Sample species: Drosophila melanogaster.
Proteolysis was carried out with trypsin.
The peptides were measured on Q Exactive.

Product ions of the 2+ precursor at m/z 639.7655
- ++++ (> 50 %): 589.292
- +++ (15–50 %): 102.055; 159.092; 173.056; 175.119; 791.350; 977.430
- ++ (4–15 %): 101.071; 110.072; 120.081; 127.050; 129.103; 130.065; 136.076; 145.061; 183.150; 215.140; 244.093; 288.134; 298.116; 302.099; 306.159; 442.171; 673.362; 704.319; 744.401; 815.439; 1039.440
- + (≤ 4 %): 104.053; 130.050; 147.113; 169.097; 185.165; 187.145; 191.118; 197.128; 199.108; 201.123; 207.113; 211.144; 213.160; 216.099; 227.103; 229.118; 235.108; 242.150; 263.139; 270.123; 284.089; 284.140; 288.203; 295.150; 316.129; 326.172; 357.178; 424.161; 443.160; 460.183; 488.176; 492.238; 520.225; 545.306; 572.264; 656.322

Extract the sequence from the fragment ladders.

The precursor at m/z 639.7655 with charge 2+ has a neutral mass of 1277.516 Da.

The y ions, taken from the C-terminus, build up from water plus a proton (19.018):
y1 175.119: +156.101 = R
y2 306.159: +131.040 = M
y3 492.238: +186.079 = W
y4 589.292: +97.054 = P
y5 704.319: +115.027 = D
y6 791.350: +87.031 = S
y7 977.430: +186.080 = W
Interval from the last y ion to the full peptide (MH+): 301.09 = perhaps D + W (order unknown)

Beginning at a proton (1.007), read the b ions from the N-terminus:
b2 173.056: +172.049 = perhaps D + G (order unknown)
b3 302.099: +129.043 = E
b4 488.176: +186.077 = W

Together the steps give <172.049>EWSDPWMR, with each open stretch written as its mass.

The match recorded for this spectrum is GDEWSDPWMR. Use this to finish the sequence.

- GD: calculated 172.048, observed 172.049
Total: 1277.514 Da calculated, 1277.516 Da from the precursor.

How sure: 99%
Marked peaks: 589.292 y4; 791.350 y6; 159.092 imm. W; 173.056 b2; 977.430 y7; 102.055 imm. E; 175.119 y1; 302.099 b3; 704.319 y5; 145.061 a2; 298.116 int. EW-18; 306.159 y2; 288.134 int. EW-28; 488.176 b4; 284.089 b3-18; 572.264 y4-17; 104.053 imm. M; 460.183 a4; 284.140 int. PW; 316.129 int. EW; 492.238 y3